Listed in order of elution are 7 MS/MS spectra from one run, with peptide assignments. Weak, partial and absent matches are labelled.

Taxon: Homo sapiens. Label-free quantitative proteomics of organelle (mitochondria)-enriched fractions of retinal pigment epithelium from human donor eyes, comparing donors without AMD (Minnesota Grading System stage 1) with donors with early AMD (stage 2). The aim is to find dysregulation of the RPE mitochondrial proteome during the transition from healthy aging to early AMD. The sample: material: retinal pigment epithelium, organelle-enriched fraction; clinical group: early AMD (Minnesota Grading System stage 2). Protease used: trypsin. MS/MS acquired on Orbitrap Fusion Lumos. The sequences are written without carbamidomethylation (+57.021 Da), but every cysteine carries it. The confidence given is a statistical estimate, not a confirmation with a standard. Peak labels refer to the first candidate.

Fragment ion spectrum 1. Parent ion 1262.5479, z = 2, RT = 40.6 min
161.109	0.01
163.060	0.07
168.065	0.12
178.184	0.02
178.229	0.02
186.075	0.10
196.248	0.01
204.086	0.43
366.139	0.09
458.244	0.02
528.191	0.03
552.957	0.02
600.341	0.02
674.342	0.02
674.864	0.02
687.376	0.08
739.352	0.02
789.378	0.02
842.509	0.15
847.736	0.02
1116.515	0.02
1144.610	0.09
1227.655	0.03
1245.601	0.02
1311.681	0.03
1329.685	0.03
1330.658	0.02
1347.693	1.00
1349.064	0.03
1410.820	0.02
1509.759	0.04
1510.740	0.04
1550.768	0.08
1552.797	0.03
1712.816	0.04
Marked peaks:
- 600.341: y6
- 687.376: y7 +S
- 458.244: b4
- 739.352: b8-NH3
- 168.065: oxonium HexNAc-2H2O
- 186.075: oxonium HexNAc-H2O
- 204.086: oxonium HexNAc
- 366.139: oxonium HexHexNAc
- 528.191: oxonium Hex2HexNAc
- 674.342: Y1^2
- 1144.610: Y0
- 1347.693: Y1
- 1550.768: Y2
- 1712.816: Y3
Ranking: {"IMN(HexNAc2Hex6)VSGGPITR isolated at M+1": 0.90}
Theoretical neutral mass: 2522.0827 Da | Observed mass: 2523.081 Da (M+1 peak)

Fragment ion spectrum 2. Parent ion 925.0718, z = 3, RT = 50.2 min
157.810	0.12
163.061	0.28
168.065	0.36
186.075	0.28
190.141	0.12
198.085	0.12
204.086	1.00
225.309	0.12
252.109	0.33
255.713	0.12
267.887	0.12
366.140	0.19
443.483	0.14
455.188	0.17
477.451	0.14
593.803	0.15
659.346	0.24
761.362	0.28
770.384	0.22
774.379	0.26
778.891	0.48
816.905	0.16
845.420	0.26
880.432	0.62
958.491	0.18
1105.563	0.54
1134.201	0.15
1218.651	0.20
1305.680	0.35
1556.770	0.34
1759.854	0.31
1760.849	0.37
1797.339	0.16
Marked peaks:
- 659.346: y5
- 774.379: y6 +D
- 845.420: y7 +A
- 958.491: y8 +L
- 1105.563: y9 +F
- 1218.651: y10 +I
- 1305.680: y11 +S
- 252.109: b2 +NH
- 880.432: b8-H2O
- 168.065: oxonium HexNAc-2H2O
- 186.075: oxonium HexNAc-H2O
- 204.086: oxonium HexNAc
- 366.140: oxonium HexHexNAc
- 778.891: Y0^2
- 1556.770: Y0
- 1759.854: Y1
- 1760.849: Y1 iso1
Ranking: {"N(HexNAc2Hex5)HSIFLADINQER": 0.90}
Theoretical neutral mass: 2772.1972 Da | Observed mass: 2772.194 Da

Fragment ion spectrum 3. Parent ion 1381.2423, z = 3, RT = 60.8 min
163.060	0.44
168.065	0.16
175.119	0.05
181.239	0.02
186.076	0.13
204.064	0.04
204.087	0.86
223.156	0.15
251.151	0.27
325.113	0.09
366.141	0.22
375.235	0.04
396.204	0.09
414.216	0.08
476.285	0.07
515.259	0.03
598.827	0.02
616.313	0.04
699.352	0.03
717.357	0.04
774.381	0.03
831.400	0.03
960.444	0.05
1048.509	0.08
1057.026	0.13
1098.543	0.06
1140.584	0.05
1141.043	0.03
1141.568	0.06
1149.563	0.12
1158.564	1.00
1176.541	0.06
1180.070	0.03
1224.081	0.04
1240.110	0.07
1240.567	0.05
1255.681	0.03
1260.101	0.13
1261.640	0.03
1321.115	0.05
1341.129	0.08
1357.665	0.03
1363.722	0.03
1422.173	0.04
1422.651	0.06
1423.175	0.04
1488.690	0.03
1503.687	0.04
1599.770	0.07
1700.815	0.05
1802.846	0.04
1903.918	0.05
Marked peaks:
- 175.119: y1 +R
- 375.235: y3 +SL
- 476.285: y4 +T
- 251.151: b2 +HL
- 414.216: b3 +Y
- 515.259: b4 +T
- 616.313: b5 +T
- 717.357: b6 +T
- 774.381: b7 +G
- 831.400: b8 +G
- 960.444: b9 +E
- 396.204: b3-H2O
- 699.352: b6-H2O
- 223.156: a2
- 168.065: oxonium HexNAc-2H2O
- 186.076: oxonium HexNAc-H2O
- 204.087: oxonium HexNAc
- 366.141: oxonium HexHexNAc
- 1057.026: Y0^2
- 1158.564: Y1^2
- 1260.101: Y2^2
- 1341.129: Y3^2
- 1422.173: Y4^2
Ranking: {"HLYTTTGGETDFTN(HexNAc2Hex10)VTSLR isolated at M+2": 0.90}
Theoretical neutral mass: 4138.6993 Da | Observed mass: 4140.705 Da (M+2 peak)

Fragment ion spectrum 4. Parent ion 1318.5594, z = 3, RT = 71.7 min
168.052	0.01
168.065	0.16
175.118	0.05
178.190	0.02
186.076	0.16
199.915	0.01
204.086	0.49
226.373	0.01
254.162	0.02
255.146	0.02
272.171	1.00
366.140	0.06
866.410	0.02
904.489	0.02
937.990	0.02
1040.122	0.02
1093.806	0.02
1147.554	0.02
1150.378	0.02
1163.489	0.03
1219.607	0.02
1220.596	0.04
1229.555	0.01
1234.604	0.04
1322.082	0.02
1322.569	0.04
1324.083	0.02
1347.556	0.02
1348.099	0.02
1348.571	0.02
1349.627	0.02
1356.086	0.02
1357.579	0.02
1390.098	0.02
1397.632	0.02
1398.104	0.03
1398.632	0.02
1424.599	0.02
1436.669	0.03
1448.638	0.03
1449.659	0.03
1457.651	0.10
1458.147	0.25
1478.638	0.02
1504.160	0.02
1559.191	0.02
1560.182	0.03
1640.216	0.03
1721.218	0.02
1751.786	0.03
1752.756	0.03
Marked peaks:
- 175.118: y1 +R
- 272.171: y2 +P
- 904.489: y8
- 1234.604: y11 +SNE
- 1349.627: y12 +D
- 1436.669: y13 +S
- 1751.786: y15 +WE
- 254.162: y2-H2O
- 255.146: y2-NH3
- 168.065: oxonium HexNAc-2H2O
- 186.076: oxonium HexNAc-H2O
- 204.086: oxonium HexNAc
- 366.140: oxonium HexHexNAc
- 1093.806: Y3^3
- 1457.651: Y1^2
- 1559.191: Y2^2
- 1640.216: Y3^2
- 1721.218: Y4^2
- 1458.147: Y1^2 iso1
Ranking: {"HNNDTQHIWESDSNEFSVIADPR plus an N-glycan near 1241 Da; its composition is open, taking the precursor as the M+1 isotope peak": 0.90}
Observed mass: 3952.656 Da

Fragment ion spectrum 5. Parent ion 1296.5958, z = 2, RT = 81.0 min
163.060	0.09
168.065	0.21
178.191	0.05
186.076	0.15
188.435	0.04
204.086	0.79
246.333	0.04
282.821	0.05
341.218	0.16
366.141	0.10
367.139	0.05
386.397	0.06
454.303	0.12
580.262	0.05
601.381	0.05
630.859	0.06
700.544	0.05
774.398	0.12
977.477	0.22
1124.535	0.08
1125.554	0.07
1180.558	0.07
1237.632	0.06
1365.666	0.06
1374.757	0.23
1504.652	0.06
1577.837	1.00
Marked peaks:
- 774.398: y7
- 341.218: b3 +LVQ
- 454.303: b4 +L
- 601.381: b5 +F
- 168.065: oxonium HexNAc-2H2O
- 186.076: oxonium HexNAc-H2O
- 204.086: oxonium HexNAc
- 366.141: oxonium HexHexNAc
- 1374.757: Y0
- 1577.837: Y1
Ranking: {"LVQLFPN(HexNAc2Hex5)DTSLK isolated at M+1": 0.90}
Theoretical neutral mass: 2590.1783 Da | Observed mass: 2591.177 Da (M+1 peak)

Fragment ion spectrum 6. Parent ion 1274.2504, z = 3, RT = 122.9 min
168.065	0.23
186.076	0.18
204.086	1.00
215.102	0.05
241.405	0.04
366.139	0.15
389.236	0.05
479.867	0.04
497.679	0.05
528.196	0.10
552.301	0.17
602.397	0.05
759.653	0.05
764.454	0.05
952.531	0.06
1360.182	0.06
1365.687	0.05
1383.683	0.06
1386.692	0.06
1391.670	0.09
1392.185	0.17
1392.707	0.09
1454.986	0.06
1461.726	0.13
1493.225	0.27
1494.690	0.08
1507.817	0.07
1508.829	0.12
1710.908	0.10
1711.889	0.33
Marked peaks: none
Ranking: unassigned
Observed mass: 3819.729 Da

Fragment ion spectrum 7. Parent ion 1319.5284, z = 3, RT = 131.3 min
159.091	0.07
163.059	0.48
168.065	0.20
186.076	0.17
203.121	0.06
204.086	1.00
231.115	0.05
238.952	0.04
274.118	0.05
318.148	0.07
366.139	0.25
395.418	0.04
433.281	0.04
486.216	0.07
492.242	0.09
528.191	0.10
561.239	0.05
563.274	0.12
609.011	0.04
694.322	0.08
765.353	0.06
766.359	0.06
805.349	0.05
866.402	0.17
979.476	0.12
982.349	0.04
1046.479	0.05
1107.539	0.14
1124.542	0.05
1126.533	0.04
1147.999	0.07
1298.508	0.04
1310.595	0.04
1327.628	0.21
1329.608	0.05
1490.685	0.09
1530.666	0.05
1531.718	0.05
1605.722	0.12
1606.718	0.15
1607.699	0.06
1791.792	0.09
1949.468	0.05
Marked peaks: none
Ranking: unidentified
Observed mass: 3955.563 Da